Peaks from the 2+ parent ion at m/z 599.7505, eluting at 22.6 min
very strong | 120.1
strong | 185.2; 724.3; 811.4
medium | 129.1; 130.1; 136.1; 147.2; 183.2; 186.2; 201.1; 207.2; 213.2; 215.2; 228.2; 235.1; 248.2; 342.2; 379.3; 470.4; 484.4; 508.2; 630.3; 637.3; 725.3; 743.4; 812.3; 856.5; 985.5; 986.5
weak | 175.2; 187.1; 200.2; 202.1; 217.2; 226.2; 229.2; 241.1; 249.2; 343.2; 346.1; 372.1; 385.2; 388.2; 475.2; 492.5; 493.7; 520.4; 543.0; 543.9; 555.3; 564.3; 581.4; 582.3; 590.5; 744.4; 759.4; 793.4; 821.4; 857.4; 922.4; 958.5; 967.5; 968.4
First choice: (pyro)-QEFSSEEMTK 0.99
Chemical formula: C50H75N11O21S | Calculated mass: 1197.4860 Da | Mass error: +0.4 ppm | Share of listed intensity explained: 36% | Bond coverage: 8 of 9 | Precursor neutral mass: 1197.486 Da | Residues whose order the peaks leave open: Q1-E2
Identified fragments: [(120.1, "F immonium"), (129.1, "y1-H2O+"), (147.2, "y1+"), (241.1, "b2+"), (248.2, "y2+"), (379.3, "y3+"), (388.2, "b3+"), (475.2, "b4+"), (508.2, "y4+"), (637.3, "y5+"), (724.3, "y6+"), (725.3, "y6+ 13C"), (793.4, "y7-H2O+"), (811.4, "y7+"), (812.3, "y7+ 13C"), (958.5, "y8+")]

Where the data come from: Biological source: Mus musculus. Proteins were subjected to digestion with trypsin. Measured on Orbitrap Fusion Lumos (HCD). Low-resolution MS/MS; allow 0.5 m/z on fragment masses.